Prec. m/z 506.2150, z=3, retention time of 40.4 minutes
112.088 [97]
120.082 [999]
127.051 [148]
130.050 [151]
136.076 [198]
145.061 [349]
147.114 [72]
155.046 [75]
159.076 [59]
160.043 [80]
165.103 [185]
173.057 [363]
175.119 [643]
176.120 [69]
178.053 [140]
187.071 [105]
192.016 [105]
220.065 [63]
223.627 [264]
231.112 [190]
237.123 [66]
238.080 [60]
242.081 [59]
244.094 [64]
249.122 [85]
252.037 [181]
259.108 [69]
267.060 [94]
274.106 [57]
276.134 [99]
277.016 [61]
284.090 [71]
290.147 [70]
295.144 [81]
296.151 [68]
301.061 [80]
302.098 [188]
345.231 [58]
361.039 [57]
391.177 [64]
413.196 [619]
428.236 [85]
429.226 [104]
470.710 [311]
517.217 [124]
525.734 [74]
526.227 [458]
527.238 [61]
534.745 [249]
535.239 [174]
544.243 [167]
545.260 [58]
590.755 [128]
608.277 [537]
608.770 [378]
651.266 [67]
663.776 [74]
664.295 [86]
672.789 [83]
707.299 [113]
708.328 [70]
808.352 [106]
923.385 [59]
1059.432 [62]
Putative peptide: DGEFQDTYDRDR
How sure: confident
Alternatives: none close
Calculated mass: 1515.6226 Da
Share of listed intensity explained: 67%
Species: Streptococcus pneumoniae
Precursor neutral mass: 1515.623 Da
Residues whose order the peaks leave open: D1-G2, T7-D9
Identified fragments:
112.088 [97] "immonium R-NH3"
120.082 [999] "immonium F"
127.051 [148] "none"
130.050 [151] "none"
136.076 [198] "immonium Y"
145.061 [349] "a2"
147.114 [72] "none"
155.046 [75] "b2-H2O"
159.076 [59] "int(GE-CO)"
160.043 [80] "none"
165.103 [185] "none"
173.057 [363] "b2"
175.119 [643] "y1"
176.120 [69] "y1 13C"
178.053 [140] "none"
187.071 [105] "int(GE)"
192.016 [105] "none"
220.065 [63] "none"
223.627 [264] "y3++"
231.112 [190] "none"
237.123 [66] "none"
238.080 [60] "none"
242.081 [59] "none"
244.094 [64] "int(QD)"
249.122 [85] "none"
252.037 [181] "none"
259.108 [69] "none"
267.060 [94] "none"
274.106 [57] "a3"
276.134 [99] "int(FQ)"
277.016 [61] "none"
284.090 [71] "b3-H2O"
290.147 [70] "y2"
295.144 [81] "none"
296.151 [68] "none"
301.061 [80] "none"
302.098 [188] "b3"
345.231 [58] "none"
361.039 [57] "none"
391.177 [64] "none"
413.196 [619] "y6++"
428.236 [85] "y3-H2O"
429.226 [104] "y3-NH3"
470.710 [311] "y7++"
517.217 [124] "none"
525.734 [74] "y8-H2O++"
526.227 [458] "y8-NH3++"
527.238 [61] "none"
534.745 [249] "y8++"
535.239 [174] "none"
544.243 [167] "y4-NH3"
545.260 [58] "none"
590.755 [128] "none"
608.277 [537] "y9++"
608.770 [378] "none"
651.266 [67] "none"
663.776 [74] "y10-H2O++"
664.295 [86] "none"
672.789 [83] "y10++"
707.299 [113] "y5-NH3"
708.328 [70] "none"
808.352 [106] "y6-NH3"
923.385 [59] "y7-NH3"
1059.432 [62] "none"

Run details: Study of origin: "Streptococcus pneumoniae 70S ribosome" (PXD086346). The sample comes from Streptococcus pneumoniae TIGR4. Sample details: strain: TIGR4; material: purified 70S ribosome; extract: in-gel trypsin digest, three gel slices. Proteolytic enzyme: trypsin. The measurements were made on Q Exactive HF.